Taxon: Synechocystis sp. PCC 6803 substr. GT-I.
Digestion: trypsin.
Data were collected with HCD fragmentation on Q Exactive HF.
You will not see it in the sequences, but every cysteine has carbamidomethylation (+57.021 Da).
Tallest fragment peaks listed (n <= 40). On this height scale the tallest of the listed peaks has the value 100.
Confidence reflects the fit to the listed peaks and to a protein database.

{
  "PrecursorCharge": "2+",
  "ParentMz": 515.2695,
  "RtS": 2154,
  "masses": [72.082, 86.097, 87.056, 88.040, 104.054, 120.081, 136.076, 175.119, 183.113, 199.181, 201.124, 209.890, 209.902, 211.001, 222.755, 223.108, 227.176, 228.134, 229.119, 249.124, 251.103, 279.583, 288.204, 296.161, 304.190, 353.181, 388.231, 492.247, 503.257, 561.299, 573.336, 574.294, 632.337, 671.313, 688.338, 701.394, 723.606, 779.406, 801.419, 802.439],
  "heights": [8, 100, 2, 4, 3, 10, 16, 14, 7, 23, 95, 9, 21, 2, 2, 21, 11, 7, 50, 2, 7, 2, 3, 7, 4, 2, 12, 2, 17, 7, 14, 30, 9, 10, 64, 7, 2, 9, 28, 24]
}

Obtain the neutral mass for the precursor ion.
The calculation (m/z − 1.00728) × 2 returns 1028.524 Da.

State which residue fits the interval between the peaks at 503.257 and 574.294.
With a residue mass of 71.037, alanine (A) matches the gap of 71.037.

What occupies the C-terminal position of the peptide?
It is arginine (R).

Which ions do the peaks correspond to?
{"175.119": "y1 +R", "388.231": "y3 +NV", "503.257": "y4 +D", "574.294": "y5 +A", "688.338": "y6 +N", "801.419": "y7 +L", "229.119": "b2 +DL", "671.313": "y6-NH3", "88.040": "a1", "201.124": "a2", "199.181": "internal LL-CO", "227.176": "internal LL", "228.134": "internal LN", "72.082": "immonium V", "86.097": "immonium L/I", "87.056": "immonium N"}

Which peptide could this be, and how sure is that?
DLLNADNVR
Estimated confidence: 99%

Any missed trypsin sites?
The peptide contains none.